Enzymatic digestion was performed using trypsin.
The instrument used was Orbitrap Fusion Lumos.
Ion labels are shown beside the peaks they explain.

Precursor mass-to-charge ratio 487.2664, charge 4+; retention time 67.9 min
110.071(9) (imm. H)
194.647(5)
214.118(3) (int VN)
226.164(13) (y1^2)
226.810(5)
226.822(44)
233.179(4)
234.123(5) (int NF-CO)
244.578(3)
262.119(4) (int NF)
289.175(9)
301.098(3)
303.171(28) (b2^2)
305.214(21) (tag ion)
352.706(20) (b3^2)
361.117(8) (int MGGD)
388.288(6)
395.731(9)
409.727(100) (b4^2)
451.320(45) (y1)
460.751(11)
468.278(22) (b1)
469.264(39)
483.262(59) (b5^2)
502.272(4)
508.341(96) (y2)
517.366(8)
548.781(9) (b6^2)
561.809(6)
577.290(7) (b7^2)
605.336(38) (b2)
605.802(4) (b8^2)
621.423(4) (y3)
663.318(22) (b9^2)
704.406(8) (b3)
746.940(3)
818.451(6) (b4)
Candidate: (tmtpro)-YHVNFMGGDLGK(tmtpro), probability 99%
Modifications: a TMTpro tag on the N-terminus and a TMTpro tag on K12; Chemical formula: C76[13C]14H138N18[15N]4O23S; Theoretical neutral mass: 1945.0377 Da; Error: -0.6 ppm; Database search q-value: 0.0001; Order not fixed by the main ion series: none